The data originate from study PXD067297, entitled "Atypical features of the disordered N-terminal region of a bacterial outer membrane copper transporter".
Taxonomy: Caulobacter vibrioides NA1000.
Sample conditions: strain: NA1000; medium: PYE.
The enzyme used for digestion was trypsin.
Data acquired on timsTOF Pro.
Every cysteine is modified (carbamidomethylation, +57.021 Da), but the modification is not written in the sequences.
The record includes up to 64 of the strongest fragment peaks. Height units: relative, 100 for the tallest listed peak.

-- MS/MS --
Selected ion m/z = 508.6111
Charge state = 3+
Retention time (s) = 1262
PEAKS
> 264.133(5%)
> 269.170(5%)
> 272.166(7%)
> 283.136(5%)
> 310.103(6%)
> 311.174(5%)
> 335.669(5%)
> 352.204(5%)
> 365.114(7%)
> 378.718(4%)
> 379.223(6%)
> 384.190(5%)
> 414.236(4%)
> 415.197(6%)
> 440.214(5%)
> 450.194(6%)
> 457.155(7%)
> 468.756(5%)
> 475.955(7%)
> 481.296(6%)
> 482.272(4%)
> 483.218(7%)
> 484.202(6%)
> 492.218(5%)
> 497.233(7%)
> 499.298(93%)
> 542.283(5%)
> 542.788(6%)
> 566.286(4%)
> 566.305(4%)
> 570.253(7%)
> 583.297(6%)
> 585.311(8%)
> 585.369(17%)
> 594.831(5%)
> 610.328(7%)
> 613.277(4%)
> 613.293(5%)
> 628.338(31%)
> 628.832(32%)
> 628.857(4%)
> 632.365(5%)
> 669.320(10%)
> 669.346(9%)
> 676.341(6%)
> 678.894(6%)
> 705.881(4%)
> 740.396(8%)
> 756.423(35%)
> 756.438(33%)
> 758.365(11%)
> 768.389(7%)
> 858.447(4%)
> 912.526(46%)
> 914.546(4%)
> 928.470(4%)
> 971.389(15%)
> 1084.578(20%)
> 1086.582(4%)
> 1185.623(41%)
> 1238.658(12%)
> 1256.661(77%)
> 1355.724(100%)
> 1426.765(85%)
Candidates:
#1 PAVATGDGVKEPLNR (0.99)
Molecular formula: C65H110N20O22
Monoisotopic mass: 1522.8104 Da
Precursor mass error: +0.7 ppm
Cleavages seen: 10 of 14
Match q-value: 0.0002
Protein: Outer membrane protein (CCNA_03609, A0A0H3CCM9)
Position in protein: 379-393
Taxon: Caulobacter vibrioides
Precursor neutral mass: 1522.811 Da
Stretches of unproven order: G6-D7, P12-R15
Annotated peaks: 378.718 y6++, 414.236 int(GVKE), 482.272 y4-NH3+, 499.298 y4+, 542.788 y10++, 610.328 y5-H2O+, 628.338 y5+, 628.832 y12++, 669.320 b8+, 740.396 a9+, 756.438 y6+, 768.389 b9+, 912.526 y8+, 1084.578 y10+, 1185.623 y11+, 1238.658 y12-H2O+, 1256.661 y12+, 1355.724 y13+, 1426.765 y14+